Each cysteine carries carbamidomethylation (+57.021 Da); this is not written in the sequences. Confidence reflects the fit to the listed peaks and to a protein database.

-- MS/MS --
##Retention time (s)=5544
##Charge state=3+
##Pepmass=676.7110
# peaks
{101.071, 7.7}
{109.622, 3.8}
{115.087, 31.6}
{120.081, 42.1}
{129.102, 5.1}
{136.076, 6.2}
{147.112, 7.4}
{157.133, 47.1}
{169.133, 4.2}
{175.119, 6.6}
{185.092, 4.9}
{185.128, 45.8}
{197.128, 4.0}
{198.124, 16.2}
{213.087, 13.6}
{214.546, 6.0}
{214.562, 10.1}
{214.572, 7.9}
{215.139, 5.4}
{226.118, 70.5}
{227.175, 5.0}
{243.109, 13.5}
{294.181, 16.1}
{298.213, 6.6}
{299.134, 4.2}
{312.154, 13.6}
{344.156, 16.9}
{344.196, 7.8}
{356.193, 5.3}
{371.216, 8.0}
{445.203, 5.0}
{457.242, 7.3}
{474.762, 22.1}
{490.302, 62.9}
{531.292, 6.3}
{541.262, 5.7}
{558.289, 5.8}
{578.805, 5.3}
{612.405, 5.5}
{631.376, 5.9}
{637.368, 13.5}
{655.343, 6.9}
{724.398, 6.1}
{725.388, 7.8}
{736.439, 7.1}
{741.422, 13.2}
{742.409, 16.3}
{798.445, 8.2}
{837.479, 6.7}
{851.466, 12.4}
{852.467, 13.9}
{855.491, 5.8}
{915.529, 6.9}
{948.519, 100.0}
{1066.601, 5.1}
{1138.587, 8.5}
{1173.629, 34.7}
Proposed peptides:
1. ALLTTNQLPQPDVFPVFK - 0.99
Modifications: none
Molecular formula: C96H150N22O26
Calculated mass: 2027.1092 Da
Error: +1.0 ppm
Explained intensity: 80%
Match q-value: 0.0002
Organism: Mus musculus
Stretches of unproven order: A1-L2, T4-Q7, P9-Q10
Annotation: 948.519 [y8], 226.118 [internal-PQ], 490.302 [y4], 157.133 [a2], 185.128 [b2], 120.081 [F immonium], 1173.629 [y10], 474.762 [y8++], 344.156 [internal-TNQ], 742.409 [b7], 198.124 [internal-PQ-CO], 294.181 [y2], 312.154 [internal-PDV], 213.087 [internal-PD], 637.368 [y5], 243.109 [internal-NQ], 851.466 [y7], 344.196 [internal-VFP], 725.388 [b7-NH3], 101.071 [Q immonium], 147.112 [y1], 457.242 [internal-TNQL], 736.439 [y6], 655.343 [internal-PDVFPV], 837.479 [b8-H2O], 298.213 [b3], 724.398 [b7-H2O], 855.491 [b8], 215.139 [internal-LT], 356.193 [internal-NQL], 578.805 [y10-NH3++], 129.102 [y1-H2O], 445.203 [internal-TTNQ], 227.175 [internal-LL], 185.092 [internal-PD-CO], 197.128 [y3++]

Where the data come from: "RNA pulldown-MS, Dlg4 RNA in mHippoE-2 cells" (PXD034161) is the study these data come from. Sample from Mus musculus. Experimental condition: strain: mHippoE-2; material: hippocampal cell line lysate; extract: RNA pulldown, streptavidin-agarose, biotin elution. The proteins underwent trypsin digestion. Instrument for these spectra: Q Exactive HF.